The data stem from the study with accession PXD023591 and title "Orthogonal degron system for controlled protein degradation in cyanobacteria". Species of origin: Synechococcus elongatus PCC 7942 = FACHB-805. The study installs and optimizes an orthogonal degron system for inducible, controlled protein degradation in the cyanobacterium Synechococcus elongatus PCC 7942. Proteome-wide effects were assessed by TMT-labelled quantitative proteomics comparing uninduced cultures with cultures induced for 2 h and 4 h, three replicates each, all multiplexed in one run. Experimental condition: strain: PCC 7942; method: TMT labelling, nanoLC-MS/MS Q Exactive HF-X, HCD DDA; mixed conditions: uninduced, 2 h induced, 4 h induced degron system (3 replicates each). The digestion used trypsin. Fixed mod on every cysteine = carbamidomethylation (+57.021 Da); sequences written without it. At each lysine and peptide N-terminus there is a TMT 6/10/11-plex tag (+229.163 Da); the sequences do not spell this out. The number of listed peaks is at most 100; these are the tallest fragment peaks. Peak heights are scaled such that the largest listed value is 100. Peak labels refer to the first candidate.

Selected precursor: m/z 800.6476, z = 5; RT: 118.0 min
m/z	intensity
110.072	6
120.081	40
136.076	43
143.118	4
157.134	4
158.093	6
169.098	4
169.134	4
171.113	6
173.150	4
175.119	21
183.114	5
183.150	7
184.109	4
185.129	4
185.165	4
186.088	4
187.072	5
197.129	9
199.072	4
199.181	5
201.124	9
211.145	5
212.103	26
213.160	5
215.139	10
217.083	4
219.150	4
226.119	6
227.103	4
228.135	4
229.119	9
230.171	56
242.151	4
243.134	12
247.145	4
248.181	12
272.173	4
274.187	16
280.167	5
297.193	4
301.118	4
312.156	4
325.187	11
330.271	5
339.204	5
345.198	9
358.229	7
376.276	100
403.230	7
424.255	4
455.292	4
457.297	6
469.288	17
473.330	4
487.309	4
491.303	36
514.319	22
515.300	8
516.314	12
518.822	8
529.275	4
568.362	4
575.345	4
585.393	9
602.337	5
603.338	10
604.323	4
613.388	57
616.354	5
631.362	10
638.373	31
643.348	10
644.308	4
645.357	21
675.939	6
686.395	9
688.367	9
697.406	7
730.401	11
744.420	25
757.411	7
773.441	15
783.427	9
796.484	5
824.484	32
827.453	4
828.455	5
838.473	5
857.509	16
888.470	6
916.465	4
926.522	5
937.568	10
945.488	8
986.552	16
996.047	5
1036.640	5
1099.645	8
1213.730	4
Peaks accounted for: y1 at 175.119, y2 at 274.187, y3 at 403.230, y4 at 516.314, y5 at 645.357, y6 at 744.420, y7 at 857.509, y8 at 986.552, y9 at 1099.645, b1 at 358.229, b2 at 457.297, b3 at 514.319, b4 at 613.388, b6 at 824.484, b7 at 937.568, b8 at 1036.640, y1-NH3 at 158.093, a4 at 585.393, a6 at 796.484, int. PNI at 325.187, int. VPNI at 424.255, int. KED at 602.337, imm. F at 120.081, intact tag at 230.171
Interpretation: QVGVPNIVVFLNKEDM[Oxidation]VDDAELLELVELEVR (high)
Modifications: oxidation on M16
Molecular formula: C173[13C]8H298N40[15N]2O56S
Monoisotopic mass: 3998.1692 Da
Error: +8.1 ppm
Backbone bonds with an ion: 16 of 30
From protein: Elongation factor Tu (tuf, P33171)
Location: 125-155
Observed mass: 3998.202 Da